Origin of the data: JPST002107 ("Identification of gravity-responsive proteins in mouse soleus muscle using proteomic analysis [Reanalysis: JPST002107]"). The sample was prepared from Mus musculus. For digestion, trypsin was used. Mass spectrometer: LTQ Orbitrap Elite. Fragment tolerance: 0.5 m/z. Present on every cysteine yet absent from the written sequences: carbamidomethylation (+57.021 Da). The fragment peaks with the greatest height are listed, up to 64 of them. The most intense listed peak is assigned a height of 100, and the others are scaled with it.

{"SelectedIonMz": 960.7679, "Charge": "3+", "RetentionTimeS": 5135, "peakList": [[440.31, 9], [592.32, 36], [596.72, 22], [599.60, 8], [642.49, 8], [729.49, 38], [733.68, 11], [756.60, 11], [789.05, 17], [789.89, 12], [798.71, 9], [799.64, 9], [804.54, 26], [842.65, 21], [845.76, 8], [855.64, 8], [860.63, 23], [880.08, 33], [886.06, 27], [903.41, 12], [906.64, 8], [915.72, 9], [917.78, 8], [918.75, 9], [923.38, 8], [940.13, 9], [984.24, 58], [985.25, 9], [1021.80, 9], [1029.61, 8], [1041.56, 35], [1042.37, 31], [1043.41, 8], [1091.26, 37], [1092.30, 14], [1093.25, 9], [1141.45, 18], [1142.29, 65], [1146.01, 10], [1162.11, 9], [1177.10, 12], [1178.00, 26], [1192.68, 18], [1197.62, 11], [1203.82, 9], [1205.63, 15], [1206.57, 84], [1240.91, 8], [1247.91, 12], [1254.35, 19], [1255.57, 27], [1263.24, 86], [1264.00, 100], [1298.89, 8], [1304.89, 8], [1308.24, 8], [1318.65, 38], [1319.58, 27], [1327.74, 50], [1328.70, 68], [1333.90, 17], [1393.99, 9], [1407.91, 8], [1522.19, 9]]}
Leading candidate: LLEN[Deamidated]GATVDFQDRLDCTAMHWACR
Confidence in the match: probable
PTMs: deamidation on N4
Theoretical neutral mass: 2879.2789 Da
Bonds covered: 14 of 23
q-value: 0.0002
Stretches of unproven order: F10-D12, R13-D15, C16-A18, W21-R24
Marked peaks:
592.32: y4
729.49: y5
860.63: y6
1192.68: y9
789.05: y12++
984.24: y15++
1041.56: y16++
1091.26: y17++
1141.45: y18++
1177.10: y19++
1205.63: y20++
1263.24: y21++
1327.74: y22++
923.38: y23+++
599.60: b6
1304.89: b12
1254.35: y21-H2O++
842.65: y21+++ or y6-H2O